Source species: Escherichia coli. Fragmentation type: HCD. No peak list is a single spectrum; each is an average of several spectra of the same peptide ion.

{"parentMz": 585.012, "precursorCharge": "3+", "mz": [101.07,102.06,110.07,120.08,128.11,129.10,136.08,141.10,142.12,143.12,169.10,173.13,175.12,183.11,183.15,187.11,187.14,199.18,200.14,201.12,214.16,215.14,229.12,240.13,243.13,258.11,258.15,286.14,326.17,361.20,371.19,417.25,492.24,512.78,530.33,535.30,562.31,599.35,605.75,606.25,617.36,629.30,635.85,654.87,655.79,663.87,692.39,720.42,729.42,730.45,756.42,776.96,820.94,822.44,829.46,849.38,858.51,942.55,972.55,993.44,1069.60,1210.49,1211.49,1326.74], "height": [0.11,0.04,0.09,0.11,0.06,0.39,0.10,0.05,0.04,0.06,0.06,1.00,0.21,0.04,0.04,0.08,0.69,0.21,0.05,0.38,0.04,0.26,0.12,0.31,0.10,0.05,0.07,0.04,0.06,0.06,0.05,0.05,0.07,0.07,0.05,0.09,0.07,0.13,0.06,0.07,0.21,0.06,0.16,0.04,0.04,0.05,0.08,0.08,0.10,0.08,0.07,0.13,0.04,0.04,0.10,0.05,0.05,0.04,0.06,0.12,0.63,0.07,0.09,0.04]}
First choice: SILIEKPNQLSIIER (0.99)
Peak assignments:
a2 173.13
y9 1069.60
b2 201.12
int(EK-H2O) 240.13
int(IE-CO) 215.14
y1 175.12
y5 617.36
y13++ 776.96
y10++ 599.35
immonium Q 101.07
int(IE) 243.13
y9++ 535.30
y12++ 720.42
y6 730.45
int(EK) 258.15
y8 972.55
y11++ 663.87
y3 417.25
y4 530.33
y7 858.51
y11 1326.74
y11-H2O++ 654.87
immonium E 102.06
b2-H2O 183.11